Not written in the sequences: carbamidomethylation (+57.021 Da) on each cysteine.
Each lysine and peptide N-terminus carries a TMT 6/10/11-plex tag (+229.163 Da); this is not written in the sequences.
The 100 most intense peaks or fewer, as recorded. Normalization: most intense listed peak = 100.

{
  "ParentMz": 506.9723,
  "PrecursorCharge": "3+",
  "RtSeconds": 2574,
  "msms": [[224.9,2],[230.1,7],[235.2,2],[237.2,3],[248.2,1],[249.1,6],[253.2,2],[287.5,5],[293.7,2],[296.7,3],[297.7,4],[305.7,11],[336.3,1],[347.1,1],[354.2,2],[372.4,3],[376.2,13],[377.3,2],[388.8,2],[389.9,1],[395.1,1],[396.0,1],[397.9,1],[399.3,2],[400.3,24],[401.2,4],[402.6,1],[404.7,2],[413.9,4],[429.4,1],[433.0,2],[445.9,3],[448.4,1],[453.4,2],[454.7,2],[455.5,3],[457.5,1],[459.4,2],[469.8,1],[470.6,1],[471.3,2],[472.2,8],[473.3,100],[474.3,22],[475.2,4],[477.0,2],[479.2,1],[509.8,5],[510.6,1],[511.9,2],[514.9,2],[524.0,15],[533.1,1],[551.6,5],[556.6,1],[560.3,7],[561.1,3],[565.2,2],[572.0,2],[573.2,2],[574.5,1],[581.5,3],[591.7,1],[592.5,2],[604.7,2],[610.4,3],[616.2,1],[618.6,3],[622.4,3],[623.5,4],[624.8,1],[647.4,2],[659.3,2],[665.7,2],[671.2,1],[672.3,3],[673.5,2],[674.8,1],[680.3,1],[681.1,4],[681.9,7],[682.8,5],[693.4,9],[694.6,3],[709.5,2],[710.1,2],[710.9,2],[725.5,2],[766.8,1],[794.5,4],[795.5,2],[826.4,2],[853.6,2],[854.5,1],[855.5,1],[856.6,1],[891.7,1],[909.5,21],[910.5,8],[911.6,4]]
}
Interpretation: GLPPVTDHPK
Conf.: very high
Modifications: only the fixed ones
Elemental formula: C64[13C]8H117N15[15N]2O18
Mass error: -1.4 ppm
Intensity explained: 57%
Protein: Uncharacterized protein (PECAL_4P01680, A0A8J2STX4)
Location: 245-254
Species: Pelagomonas calceolata
Observed mass: 1517.895 Da
Cleavage: one end was not made by the enzyme
Residues the ladder does not order: G1-L2, P3-V5
Ion assignments: y3^2 (305.7), y1 (376.2), y1 13C (377.3), b2 (400.3), b2 13C (401.2), y5^2 (413.9), y2 (473.3), y2 13C (474.3), b8^2 (524.0), y8^2 (560.3), y3 (610.4), b5 (693.4), b5 13C (694.6), b6 (794.5), b6 13C (795.5), b7 (909.5), b7 13C (910.5)

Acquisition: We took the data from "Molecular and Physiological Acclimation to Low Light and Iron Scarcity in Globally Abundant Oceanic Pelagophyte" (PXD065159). Source species: Pelagomonas calceolata. Sample conditions: strain: CCMP1756; material: cells; medium: Aquil synthetic seawater; mixed conditions: iron replete, deplete and resupply at high and low light, day and night, plus pooled reference; fraction: 10. Digestion was done with trypsin. Fragmentation was carried out by CID, with LTQ Orbitrap Velos as the instrument. The fragment scans are low resolution (about ±0.5 m/z).